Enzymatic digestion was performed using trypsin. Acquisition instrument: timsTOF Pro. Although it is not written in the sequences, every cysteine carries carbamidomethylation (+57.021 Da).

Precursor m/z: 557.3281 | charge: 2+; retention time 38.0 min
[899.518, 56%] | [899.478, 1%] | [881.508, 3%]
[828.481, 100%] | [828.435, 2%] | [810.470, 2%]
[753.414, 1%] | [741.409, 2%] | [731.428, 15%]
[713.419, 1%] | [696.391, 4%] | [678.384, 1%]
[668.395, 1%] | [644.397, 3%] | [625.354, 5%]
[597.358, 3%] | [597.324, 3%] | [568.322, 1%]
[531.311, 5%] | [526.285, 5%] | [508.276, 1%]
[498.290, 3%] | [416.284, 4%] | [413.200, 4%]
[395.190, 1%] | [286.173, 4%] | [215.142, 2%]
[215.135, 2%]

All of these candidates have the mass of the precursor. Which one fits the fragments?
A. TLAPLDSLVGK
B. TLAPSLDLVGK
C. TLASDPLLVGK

B = TLAPSLDLVGK. Matched b and y ions by option: 6 for A, 8 for B and 5 for C.

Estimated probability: 99%
Labelled peaks: b_2+ (215.142) | b_3+ (286.173) | PSLD internal (413.200) | y_4+ (416.284) | y_10-NH3++ (498.290) | PSLDL internal (526.285) | y_5+ (531.311) | PSLDLV internal (625.354) | y_6+ (644.397) | y_7-H2O+ (713.419) | y_7+ (731.428) | y_8-H2O+ (810.470) | y_8+ (828.481) | y_9-H2O+ (881.508) | y_9+ (899.518)